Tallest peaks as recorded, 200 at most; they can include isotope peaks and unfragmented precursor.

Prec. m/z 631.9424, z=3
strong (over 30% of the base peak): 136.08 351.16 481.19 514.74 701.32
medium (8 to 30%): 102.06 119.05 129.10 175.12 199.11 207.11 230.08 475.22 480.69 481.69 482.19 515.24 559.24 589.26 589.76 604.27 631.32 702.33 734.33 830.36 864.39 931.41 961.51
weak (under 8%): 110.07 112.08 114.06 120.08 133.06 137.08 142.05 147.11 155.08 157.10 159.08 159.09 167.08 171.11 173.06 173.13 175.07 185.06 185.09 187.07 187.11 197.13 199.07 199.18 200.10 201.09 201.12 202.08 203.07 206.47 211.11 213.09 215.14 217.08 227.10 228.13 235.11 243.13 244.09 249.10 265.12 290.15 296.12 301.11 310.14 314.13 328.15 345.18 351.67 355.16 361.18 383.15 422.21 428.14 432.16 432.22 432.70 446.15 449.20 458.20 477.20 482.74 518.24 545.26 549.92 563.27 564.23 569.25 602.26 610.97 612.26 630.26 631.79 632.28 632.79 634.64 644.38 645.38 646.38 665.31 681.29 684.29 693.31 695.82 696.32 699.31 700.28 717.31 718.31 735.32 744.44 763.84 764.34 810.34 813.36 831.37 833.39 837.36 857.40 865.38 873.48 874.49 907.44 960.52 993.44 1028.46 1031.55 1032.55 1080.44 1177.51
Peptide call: DSENLASPSEYPENGER - confident
Molecular formula: C77H116N22O34
Calculated monoisotopic mass: 1892.8024 Da
Intensity explained: 50%
Backbone bonds with an ion: 10 of 16
Species: Homo sapiens
Observed mass: 1892.805 Da
Annotated peaks:
ion	m/z
y1	175.12
y3	361.18
y4	475.22
y5	604.27
y6	701.32
y6++	351.16
y7	864.39
y7++	432.70
y10	1177.51
y10++	589.26
b2	203.07
b4	446.15
b5	559.24
b7	717.31
y4-NH3	458.20
y6-NH3	684.29
b2-H2O	185.06
b4-H2O	428.14
b6-H2O	612.26
b7-NH3	700.28
a2	175.07
SP-CO internal	157.10
AS internal	159.08
SP-H2O internal	167.08
SP internal	185.09
GE internal	187.07
SE-H2O internal	199.07
PE-CO internal	199.11
SE internal	217.08
PE internal	227.10
NL internal	228.13
EN internal	244.09
PSE-H2O internal	296.12
ENG internal	301.11
PSE internal	314.13
PSEY internal	477.20
immonium E	102.06
immonium Y	136.08
immonium Y isotope	137.08
y6++ isotope	351.67
y10++ isotope	589.76
y6 isotope	702.33
b7 isotope	718.31

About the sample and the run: Organism(s): Homo sapiens. Proteins were digested with trypsin. Fragmentation type: HCD.